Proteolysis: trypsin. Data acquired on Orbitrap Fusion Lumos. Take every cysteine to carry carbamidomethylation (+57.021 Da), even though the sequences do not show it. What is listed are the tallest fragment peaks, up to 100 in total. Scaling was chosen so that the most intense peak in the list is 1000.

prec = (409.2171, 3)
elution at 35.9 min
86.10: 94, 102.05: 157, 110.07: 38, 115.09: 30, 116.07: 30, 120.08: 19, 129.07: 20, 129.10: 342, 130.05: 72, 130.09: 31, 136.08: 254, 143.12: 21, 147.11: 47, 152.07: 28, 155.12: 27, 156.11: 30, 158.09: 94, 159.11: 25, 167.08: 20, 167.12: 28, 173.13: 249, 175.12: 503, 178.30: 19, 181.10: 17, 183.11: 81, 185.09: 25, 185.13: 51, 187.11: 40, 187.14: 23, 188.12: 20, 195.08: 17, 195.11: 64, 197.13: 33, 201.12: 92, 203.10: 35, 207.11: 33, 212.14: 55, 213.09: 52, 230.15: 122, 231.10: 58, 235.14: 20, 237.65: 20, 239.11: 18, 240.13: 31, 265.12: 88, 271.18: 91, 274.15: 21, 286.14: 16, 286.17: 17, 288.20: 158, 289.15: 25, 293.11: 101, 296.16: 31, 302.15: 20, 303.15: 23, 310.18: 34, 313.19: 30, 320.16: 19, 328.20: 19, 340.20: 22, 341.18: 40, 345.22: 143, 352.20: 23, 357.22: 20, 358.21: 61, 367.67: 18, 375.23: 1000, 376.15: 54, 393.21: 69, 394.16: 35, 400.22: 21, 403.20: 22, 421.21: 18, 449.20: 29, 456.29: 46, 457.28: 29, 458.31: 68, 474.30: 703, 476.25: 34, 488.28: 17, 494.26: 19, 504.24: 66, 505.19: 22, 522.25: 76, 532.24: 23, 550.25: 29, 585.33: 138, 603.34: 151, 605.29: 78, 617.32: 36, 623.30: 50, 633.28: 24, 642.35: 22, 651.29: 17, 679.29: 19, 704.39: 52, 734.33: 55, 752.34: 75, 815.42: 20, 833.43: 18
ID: TKYETEVSLR (0.98)
PTMs: none
Formula: C53H88N14O19
Mass error: -4.5 ppm
Intensity explained: 73%
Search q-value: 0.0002
Measured neutral mass: 1224.629 Da
Assigned peaks: y1 at 175.12; y2 at 288.20; y3 at 375.23; y3++ at 188.12; y4 at 474.30; y4++ at 237.65; y5 at 603.34; y6 at 704.39; y7 at 833.43; b2 at 230.15; b3 at 393.21; b4 at 522.25; b5 at 623.30; b6 at 752.34; y1-NH3 at 158.09; y2-NH3 at 271.18; y3-H2O at 357.22; y3-NH3 at 358.21; y4-H2O at 456.29; y4-NH3 at 457.28; y5-H2O at 585.33; y7-H2O at 815.42; b2-H2O at 212.14; b4-H2O at 504.24; b5-H2O at 605.29; b5-H2O++ at 303.15; b6-H2O at 734.33; b6-H2O++ at 367.67; a4 at 494.26; internal VS-CO at 159.11; internal SL-CO at 173.13; internal SL-H2O at 183.11; internal VS at 187.11; internal SL at 201.12; internal ET-CO at 203.10; internal ET-H2O at 213.09; internal ET at 231.10; internal YE-CO at 265.12; internal YE at 293.11; internal YET-H2O at 376.15; internal YET at 394.16; internal KYE-H2O at 403.20; internal KYE at 421.21; immonium L/I at 86.10; immonium E at 102.05; immonium Y at 136.08